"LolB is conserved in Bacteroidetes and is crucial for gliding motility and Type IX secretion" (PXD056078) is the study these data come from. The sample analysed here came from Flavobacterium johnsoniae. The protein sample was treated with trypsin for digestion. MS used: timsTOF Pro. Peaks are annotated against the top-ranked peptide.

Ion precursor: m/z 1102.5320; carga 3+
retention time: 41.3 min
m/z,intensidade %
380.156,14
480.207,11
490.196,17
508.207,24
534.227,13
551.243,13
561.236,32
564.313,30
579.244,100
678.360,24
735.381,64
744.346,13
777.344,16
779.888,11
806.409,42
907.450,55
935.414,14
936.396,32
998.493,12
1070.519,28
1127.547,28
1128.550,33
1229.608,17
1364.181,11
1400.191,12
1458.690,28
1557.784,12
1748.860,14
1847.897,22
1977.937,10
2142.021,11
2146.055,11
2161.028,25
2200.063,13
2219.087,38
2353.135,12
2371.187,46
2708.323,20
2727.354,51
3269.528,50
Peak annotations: 564.31 [y5]; 678.36 [y6]; 735.38 [y7]; 806.41 [y8]; 907.45 [y9]; 1070.52 [y10]; 1127.55 [y11]; 1458.69 [y14]; 1557.78 [y15]; 2161.03 [y22]; 2371.19 [y24]; 2727.35 [y28]; 1364.18 [y28^2]; 508.21 [b5]; 579.24 [b6]; 777.34 [b8]; 935.41 [b10]; 1748.86 [b19]; 1847.90 [b20]; 1128.55 [y23-H2O^2]; 2353.14 [y24-H2O]; 490.20 [b5-H2O]; 561.24 [b6-H2O]; 480.21 [a5]
Sequences that fit:
  GTDYAAPTGTPISTTASGVVETTGYTAGNGNFVK: 90%
Mods: none
Monoisotopic mass: 3304.5735 Da
Intensity explained: 72%
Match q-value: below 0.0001
Source protein: Murein DD-endopeptidase MepM and murein hydrolase activator NlpD, contain LysM domain (SAMN05444388_10982, A0A1M5S0G3)
Residues: 279-312
Organism: Flavobacterium johnsoniae
Precursor neutral mass: 3304.574 Da